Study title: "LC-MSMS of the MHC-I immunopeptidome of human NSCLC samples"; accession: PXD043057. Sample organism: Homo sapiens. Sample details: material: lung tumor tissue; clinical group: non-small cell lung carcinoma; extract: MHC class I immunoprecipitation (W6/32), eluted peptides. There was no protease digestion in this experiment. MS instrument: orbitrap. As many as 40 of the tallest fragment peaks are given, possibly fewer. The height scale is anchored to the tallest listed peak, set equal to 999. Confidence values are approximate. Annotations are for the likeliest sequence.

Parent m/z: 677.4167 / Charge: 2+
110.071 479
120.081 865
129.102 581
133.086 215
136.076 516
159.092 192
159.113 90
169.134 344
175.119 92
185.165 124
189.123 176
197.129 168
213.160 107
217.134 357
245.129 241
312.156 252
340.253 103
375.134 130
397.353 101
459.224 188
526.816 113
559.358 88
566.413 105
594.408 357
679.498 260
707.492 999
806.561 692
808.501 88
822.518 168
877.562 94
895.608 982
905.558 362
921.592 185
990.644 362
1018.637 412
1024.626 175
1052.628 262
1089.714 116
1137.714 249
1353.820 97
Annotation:
120.08 imm(F)
189.12 y2
217.13 a2
245.13 b2
312.16 internal PVD
459.22 b4
526.82 b9(2+)
594.41 internal PRKVL
707.49 internal PRKVLI
895.61 y8
1024.63 a9
1052.63 b9
1353.82 p
Assignment: FPVDPRKVLIVA (0.90)
Chemical formula: C65H108N16O15 | Monoisotopic mass: 1352.8180 Da | Precursor mass error: +0.6 ppm | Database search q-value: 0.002 | Neutral mass: 1352.819 Da